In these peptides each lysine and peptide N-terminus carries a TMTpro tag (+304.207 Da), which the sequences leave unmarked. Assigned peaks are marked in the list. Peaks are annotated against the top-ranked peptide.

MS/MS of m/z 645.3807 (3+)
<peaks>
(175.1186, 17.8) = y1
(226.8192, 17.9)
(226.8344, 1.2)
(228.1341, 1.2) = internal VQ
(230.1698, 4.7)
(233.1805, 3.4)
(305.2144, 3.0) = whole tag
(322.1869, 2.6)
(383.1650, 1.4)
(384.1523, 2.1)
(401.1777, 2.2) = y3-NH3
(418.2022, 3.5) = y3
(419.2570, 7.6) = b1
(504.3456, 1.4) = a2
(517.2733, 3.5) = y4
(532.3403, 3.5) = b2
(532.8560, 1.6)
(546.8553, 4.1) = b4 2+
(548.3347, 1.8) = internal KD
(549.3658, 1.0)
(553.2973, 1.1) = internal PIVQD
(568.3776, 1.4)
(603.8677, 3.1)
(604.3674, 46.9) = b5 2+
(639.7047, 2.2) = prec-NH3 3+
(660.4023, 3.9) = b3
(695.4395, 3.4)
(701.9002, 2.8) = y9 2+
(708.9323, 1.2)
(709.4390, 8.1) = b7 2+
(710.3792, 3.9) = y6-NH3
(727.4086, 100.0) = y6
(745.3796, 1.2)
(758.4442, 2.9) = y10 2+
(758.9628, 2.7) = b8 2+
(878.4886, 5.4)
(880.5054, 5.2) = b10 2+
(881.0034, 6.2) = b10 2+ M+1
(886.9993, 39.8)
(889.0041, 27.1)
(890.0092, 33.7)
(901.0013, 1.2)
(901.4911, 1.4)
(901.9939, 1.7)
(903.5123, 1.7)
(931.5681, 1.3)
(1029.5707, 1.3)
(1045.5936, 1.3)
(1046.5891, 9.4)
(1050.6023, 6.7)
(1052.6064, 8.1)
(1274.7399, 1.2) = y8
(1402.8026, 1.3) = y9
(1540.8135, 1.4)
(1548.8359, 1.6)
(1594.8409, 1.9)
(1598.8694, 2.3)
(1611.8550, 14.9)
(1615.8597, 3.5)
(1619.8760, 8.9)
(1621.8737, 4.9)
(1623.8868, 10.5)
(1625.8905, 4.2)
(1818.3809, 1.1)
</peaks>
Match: NLQKDPIVQDR
P(correct): 99%
Not ruled out: none
Theoretical neutral mass: 1933.1242 Da
Precursor mass error: -2.0 ppm
Explained intensity: 50%
Source protein: peptidylprolyl isomerase (ppiD, Q6MRQ5)
Observed mass: 1933.120 Da
Residues the ladder does not order: P6-I7, Q9-D10

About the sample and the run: The sample analysed here came from Bdellovibrio bacteriovorus HD100. Sample conditions: strain: HD100 and K-12 MG1655; material: cell pellet; genotype: wild type; medium: Ca/HEPES buffer. The protease here was trypsin. What were the spectra measured on? Orbitrap Fusion Lumos.